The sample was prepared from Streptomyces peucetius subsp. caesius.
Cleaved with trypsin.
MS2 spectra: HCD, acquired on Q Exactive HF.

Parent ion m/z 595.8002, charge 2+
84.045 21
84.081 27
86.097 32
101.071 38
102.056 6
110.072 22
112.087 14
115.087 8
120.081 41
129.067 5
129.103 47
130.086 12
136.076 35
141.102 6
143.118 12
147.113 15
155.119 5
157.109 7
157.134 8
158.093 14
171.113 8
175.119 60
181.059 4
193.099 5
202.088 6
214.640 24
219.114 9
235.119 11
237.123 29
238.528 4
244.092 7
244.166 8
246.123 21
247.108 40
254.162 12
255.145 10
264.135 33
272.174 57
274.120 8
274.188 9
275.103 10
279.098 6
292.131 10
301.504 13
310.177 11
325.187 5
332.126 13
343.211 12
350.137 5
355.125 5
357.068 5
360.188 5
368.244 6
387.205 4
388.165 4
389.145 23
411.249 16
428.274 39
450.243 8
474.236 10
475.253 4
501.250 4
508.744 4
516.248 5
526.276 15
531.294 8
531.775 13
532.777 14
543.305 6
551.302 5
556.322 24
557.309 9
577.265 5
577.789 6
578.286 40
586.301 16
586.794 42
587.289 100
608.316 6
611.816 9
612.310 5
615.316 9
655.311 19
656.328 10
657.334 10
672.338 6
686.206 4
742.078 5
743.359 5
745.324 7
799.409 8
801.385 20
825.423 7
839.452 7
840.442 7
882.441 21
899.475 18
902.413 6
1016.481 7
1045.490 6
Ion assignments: y(1) +R at 175.119 | y(2) +P at 272.174 | y(3) +R at 428.274 | y(4) +D at 543.305 | y(5) +E at 672.338 | y(8) +GGL at 899.475 | y(8) 2+ at 450.243 | y(9) 2+ +Y at 531.775 | b(2) +QY at 292.131 | b(9) at 1016.481 | b(9) 2+ at 508.744 | y(1)-H2O at 157.109 | y(1)-NH3 at 158.093 | y(2)-H2O at 254.162 | y(2)-NH3 at 255.145 | y(3)-NH3 at 411.249 | y(4)-NH3 at 526.276 | y(5)-NH3 at 655.311 | y(7)-NH3 at 825.423 | y(8)-NH3 at 882.441 | y(9)-NH3 at 1045.490 | b(2)-H2O at 274.120 | b(2)-NH3 at 275.103 | b(3)-NH3 at 332.126 | b(4)-H2O at 388.165 | b(4)-NH3 at 389.145 | b(5)-H2O at 501.250 | b(7)-H2O at 745.324 | b(8)-NH3 at 902.413 | a(1) at 101.071 | a(2) at 264.135 | prec-H2O 2+ at 586.794 | prec-NH3 2+ at 587.289 | int GL-CO at 143.118 | int GL at 171.113 | imm E-H2O at 84.045 | imm L/I at 86.097 | imm E at 102.056 | imm R-NH3 at 112.087 | imm Y at 136.076
Candidates:
* QYGGLEDRPR, probability 99%
Formula: C50H79N17O17 | Matched intensity: 52% | Cleavages seen: 7 of 9 | Source protein: GTPase Obg (obgE, A0ABY6I544) | Residues whose order the peaks leave open: G3-L5
Likely interfering peptide: FNEGSAGADAPR (2+), giving y(3) at 343.211 | y(6) at 586.301 | y(7) at 657.334 | y(9) at 801.385